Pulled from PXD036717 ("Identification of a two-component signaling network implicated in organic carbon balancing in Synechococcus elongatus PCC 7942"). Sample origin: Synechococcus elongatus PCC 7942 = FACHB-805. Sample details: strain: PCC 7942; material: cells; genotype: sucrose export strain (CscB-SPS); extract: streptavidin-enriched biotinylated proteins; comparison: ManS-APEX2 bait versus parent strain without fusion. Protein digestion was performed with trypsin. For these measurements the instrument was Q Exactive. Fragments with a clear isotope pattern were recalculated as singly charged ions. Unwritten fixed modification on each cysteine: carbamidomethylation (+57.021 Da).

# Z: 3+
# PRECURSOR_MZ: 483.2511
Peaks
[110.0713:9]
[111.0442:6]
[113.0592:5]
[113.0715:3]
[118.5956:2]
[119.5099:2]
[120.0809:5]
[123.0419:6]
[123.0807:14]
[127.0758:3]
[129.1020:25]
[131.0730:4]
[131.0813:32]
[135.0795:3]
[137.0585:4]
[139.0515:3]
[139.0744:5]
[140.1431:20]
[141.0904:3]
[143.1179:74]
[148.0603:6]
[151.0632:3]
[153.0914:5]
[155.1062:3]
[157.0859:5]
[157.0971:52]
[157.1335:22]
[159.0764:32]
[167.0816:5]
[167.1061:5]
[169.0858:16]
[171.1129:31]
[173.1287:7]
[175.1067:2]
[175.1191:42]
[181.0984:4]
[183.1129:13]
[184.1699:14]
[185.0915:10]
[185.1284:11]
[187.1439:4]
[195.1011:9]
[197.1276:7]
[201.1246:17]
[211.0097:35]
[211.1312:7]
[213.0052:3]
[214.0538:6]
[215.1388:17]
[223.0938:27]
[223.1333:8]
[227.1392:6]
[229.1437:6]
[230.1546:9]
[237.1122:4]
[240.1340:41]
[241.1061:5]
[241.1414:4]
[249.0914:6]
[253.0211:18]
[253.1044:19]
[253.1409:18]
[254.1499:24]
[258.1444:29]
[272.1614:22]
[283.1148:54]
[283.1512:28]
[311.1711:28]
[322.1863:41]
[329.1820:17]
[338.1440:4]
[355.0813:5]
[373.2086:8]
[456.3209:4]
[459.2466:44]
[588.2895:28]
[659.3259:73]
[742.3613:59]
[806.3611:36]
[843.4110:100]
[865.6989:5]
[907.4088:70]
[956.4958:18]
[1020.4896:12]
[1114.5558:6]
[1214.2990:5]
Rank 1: VGLSALTM(+15.99)AEHFR (confidence 0.99)
Modified residues: oxidation on M8 | Monoisotopic mass: 1446.7289 Da | Precursor error: +1.7 ppm | Explained intensity: 50% | Bonds covered: 9 of 12 | Organism: Synechococcus elongatus | Neutral mass: 1446.731 Da | Residues the ladder does not order: V1-G2, L3-A5
Identified fragments: Imm-H 110.07 | Imm-F 120.08 | a2 129.10 | b2 157.10 | y1 175.12 | internal GLS-H2O 240.13 | internal LSA-H2O 254.15 | internal GLS 258.14 | internal LSA 272.16 | y2 322.19 | internal GLSA 329.18 | internal AEH 338.14 | internal SALT 373.21 | y3 459.25 | y4 588.29 | y5 659.33 | y6-CH4SO 742.36 | y6 806.36 | y7-CH4SO 843.41 | y7 907.41 | y8-CH4SO 956.50 | y8 1020.49